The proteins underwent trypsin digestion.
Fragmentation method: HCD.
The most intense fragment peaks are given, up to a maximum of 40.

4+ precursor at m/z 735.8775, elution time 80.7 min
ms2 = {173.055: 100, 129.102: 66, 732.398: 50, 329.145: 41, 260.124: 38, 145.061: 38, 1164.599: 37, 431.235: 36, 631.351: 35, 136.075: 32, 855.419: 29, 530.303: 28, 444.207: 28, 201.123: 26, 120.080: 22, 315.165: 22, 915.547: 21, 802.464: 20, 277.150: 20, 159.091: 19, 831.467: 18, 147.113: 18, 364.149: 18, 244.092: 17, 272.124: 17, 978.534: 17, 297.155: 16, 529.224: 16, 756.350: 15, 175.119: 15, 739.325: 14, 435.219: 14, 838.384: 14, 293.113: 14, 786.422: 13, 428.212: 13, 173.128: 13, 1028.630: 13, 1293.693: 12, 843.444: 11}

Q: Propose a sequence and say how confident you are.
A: [+43.0058]-EVGVYEALKDDSWLKGEFVTTVQQR
Reliability: high, 99%

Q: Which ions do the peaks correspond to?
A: 175.119 [y1 +R], 431.235 [y3 +QQ], 530.303 [y4 +V], 631.351 [y5 +T], 732.398 [y6 +T], 831.467 [y7 +V], 978.534 [y8 +F], 1164.599 [y10 +GE], 173.055 [b1 +[+43.0058]-E], 272.124 [b2 +V], 329.145 [b3 +G], 428.212 [b4 +V], 145.061 [a1], 173.128 [VT-CO internal], 201.123 [VT internal], 293.113 [YE internal], 297.155 [KGE-H2O internal], 315.165 [KGE internal], 364.149 [YEA internal], 120.080 [immonium F], 136.075 [immonium Y], 159.091 [immonium W]